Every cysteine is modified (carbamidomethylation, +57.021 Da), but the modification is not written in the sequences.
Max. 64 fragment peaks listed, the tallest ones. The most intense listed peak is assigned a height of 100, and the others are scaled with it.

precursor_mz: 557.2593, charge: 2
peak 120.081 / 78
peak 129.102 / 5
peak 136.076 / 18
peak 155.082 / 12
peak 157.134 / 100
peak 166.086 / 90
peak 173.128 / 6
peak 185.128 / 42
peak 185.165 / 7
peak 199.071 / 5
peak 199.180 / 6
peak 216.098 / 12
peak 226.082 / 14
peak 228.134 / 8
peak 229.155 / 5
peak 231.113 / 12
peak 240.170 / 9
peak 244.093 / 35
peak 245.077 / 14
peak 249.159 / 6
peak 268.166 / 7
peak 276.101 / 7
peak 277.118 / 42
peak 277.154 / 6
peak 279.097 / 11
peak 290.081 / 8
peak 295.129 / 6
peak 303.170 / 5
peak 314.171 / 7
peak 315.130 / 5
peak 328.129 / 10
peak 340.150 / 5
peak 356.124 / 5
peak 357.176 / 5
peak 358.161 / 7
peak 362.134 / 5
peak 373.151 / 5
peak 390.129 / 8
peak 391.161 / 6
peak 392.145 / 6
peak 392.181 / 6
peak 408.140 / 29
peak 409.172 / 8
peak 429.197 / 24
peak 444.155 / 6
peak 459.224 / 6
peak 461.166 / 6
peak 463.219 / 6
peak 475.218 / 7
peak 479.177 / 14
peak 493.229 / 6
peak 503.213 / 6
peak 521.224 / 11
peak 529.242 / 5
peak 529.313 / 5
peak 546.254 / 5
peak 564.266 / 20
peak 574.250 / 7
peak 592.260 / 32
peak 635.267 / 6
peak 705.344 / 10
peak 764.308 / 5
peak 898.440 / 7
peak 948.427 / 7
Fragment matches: 166.086 [y1 +F] | 295.129 [y2 +E] | 409.172 [y3 +N] | 185.128 [b2 +AI] | 314.171 [b3 +E] | 429.197 [b4 +D] | 592.260 [b5 +Y] | 705.344 [b6 +I] | 948.427 [b8 +NE] | 277.118 [y2-H2O] | 391.161 [y3-H2O] | 392.145 [y3-NH3] | 574.250 [b5-H2O] | 157.134 [a2] | 564.266 [a5] | 216.098 [internal NE-CO] | 226.082 [internal NE-H2O] | 228.134 [internal IN] | 244.093 [internal NE] | 245.077 [internal ED] | 249.159 [internal YI-CO] | 277.154 [internal YI] | 279.097 [internal DY] | 340.150 [internal IED-H2O] | 357.176 [internal INE] | 358.161 [internal IED] | 390.129 [internal EDY-H2O] | 392.181 [internal DYI] | 408.140 [internal EDY] | 521.224 [internal IEDY] | 120.081 [immonium F] | 136.076 [immonium Y]
Suggested sequence: AIEDYINEF
Probability correct: 0.99
Modifications: none | Calculated mass: 1112.5026 Da | Mass error: +1.3 ppm | Backbone bonds with an ion: 7 of 8 | Observed mass: 1112.504 Da | Specificity: one end was not made by the enzyme | Order taken from the database: A1-I2

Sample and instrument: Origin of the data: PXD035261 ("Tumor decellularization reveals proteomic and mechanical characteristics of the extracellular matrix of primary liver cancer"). Sample species: Homo sapiens. enzyme=trypsin. MS instrument: Orbitrap Fusion Lumos | fragmentation: HCD.